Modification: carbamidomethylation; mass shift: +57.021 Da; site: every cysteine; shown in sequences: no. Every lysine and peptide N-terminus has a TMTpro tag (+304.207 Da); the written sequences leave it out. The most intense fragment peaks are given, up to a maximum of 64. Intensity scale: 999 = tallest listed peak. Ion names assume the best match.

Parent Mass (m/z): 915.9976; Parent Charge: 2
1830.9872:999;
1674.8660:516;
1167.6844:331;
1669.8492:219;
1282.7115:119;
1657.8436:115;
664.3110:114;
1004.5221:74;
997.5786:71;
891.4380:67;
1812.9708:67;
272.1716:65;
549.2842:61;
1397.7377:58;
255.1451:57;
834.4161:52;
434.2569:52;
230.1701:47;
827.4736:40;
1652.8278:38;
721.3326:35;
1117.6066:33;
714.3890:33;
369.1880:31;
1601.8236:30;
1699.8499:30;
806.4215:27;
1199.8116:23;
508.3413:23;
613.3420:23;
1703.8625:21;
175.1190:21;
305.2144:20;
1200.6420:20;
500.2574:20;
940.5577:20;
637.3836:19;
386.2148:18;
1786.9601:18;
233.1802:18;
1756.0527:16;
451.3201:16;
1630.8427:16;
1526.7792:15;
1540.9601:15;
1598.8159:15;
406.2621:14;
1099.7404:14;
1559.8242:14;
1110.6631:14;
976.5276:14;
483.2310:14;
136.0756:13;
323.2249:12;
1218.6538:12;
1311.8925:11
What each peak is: 175.1190 is y1; 255.1451 is y2-NH3; 272.1716 is y2; 305.2144 is cleaved tag; 369.1880 is y3-NH3; 386.2148 is y3; 406.2621 is a1; 434.2569 is b1; 483.2310 is y4-NH3; 500.2574 is y4; 549.2842 is b2; 613.3420 is y5; 664.3110 is b3; 714.3890 is y6; 721.3326 is b4; 806.4215 is a5; 827.4736 is y7; 834.4161 is b5; 891.4380 is b6; 940.5577 is y8; 976.5276 is a7; 997.5786 is y9; 1004.5221 is b7; 1110.6631 is y10; 1117.6066 is b8; 1167.6844 is y11; 1200.6420 is b9-H2O; 1218.6538 is b9; 1282.7115 is y12; 1397.7377 is y13; 1559.8242 is b12; 1830.9872 is parent
Call: EDDGIGILTLNNPR
Posterior probability: 99%
Other candidates: n/a
PTMs: only the fixed ones
Formula: C72[13C]7H132N20[15N]2O27
Share of listed intensity explained: 66%
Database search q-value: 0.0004
Protein: Ethylmalonyl-CoA decarboxylase (ECHDC1, A0A9F5J073)
Location: 60-73
Observed mass: 1829.981 Da

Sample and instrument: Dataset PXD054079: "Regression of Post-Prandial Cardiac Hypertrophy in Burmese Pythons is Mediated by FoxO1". Organism of origin: Python bivittatus. Recorded for this sample: material: heart ventricle tissue; mixed: pooled feeding timepoints (TMT multiplex). Digested with trypsin. For these measurements the instrument was Q Exactive HF-X. The software merged each recognised isotope cluster into one peak at charge 1.